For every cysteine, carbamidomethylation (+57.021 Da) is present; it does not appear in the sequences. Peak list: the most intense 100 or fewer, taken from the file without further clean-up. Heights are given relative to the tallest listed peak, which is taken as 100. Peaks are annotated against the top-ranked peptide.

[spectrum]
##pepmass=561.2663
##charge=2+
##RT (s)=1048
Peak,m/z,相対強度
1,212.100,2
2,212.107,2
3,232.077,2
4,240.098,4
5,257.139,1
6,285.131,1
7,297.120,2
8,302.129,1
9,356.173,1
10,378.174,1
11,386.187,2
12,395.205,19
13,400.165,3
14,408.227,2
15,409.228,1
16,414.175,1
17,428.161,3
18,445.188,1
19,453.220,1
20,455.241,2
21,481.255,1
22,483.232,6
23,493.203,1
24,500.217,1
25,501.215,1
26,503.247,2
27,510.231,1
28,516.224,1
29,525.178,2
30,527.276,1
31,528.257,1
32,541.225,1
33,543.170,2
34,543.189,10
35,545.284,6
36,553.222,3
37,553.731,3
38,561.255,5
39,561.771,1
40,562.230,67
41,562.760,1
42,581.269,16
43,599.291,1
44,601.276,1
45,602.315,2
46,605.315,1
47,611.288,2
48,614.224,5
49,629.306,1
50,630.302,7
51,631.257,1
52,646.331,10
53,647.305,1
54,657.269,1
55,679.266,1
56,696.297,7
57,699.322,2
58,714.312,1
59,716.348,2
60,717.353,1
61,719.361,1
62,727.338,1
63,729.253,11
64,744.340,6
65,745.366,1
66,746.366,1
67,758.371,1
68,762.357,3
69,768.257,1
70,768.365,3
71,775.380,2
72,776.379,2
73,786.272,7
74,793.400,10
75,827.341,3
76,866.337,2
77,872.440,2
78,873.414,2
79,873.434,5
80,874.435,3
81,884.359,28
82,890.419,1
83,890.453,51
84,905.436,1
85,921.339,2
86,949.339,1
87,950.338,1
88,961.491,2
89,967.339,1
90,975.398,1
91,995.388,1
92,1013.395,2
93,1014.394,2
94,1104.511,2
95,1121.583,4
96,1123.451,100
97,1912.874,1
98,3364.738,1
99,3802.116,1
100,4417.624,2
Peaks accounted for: b2+ (232.077), y3+ (408.227), internal PFTH (483.232), y4-H2O+ (527.276), y4-NH3+ (528.257), y4+ (545.284), y5-NH3+ (629.306), internal PFTHF (630.302), y5+ (646.331), b6-H2O+ (696.297), b6+ (714.312), y6+ (793.400), y7-H2O+ (872.440), y7-NH3+ (873.434), y7-NH3+ 13C (874.435), y7+ (890.453), y8+ (961.491)
First choice: CAPFTHFNK, almost certain
Chemical formula: C51H72N14O13S
Calculated mass: 1120.5124 Da
Mass error: +5.0 ppm
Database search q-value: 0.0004
Precursor neutral mass: 1120.518 Da
Residues the ladder does not order: F7-K9

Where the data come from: The sample is from Adineta vaga. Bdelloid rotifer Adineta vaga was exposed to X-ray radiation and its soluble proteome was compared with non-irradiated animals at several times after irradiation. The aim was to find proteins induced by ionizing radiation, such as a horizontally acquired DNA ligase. Experimental condition: material: whole animal soluble protein extract. The digesting enzyme was trypsin. Spectrometer: timsTOF Pro.